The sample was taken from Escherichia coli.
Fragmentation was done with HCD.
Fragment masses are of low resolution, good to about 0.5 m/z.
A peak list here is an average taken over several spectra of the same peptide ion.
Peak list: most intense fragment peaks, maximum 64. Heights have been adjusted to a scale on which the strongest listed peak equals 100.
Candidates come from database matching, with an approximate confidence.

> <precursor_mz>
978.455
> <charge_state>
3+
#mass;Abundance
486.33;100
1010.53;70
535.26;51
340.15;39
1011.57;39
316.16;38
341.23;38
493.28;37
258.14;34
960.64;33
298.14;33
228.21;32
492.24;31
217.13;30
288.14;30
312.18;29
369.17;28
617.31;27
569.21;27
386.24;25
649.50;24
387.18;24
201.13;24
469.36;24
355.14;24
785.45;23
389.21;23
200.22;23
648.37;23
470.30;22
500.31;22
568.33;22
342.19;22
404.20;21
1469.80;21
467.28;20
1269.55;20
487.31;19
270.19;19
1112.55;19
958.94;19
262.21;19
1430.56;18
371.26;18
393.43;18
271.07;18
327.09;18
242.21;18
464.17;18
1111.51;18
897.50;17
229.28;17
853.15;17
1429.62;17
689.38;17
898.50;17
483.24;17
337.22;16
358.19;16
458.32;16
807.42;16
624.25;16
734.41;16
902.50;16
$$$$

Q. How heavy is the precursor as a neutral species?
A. It is 2932.343 Da, since (m/z − 1.00728) × 3 gives that value.

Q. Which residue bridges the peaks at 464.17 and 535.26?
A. Spacing 71.09 -> alanine (A), residue mass 71.04.

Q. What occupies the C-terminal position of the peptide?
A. That is arginine (R).

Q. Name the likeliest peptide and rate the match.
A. EWAEAGFLNIVGGC[Carbamidomethyl]C[Carbamidomethyl]GTTPQHIAAMSR, probability 0.99

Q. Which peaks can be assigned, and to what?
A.
* 262.21 = y(2)
* 464.17 = y(4)
* 535.26 = y(5)
* 648.37 = y(6)
* 785.45 = y(7)
* 1010.53 = y(9)
* 1111.51 = y(10)
* 1269.55 = y(12)
* 1429.62 = y(13)
* 958.94 = y(18)²⁺
* 316.16 = b(2)
* 298.14 = b(2)-H2O
* 369.17 = b(3)-H2O
* 569.21 = b(5)-H2O
* 288.14 = a(2)
* 393.43 = y(7)²⁺ or y(3)
* 1011.57 = y(9) M+1
* 1430.56 = y(13) M+1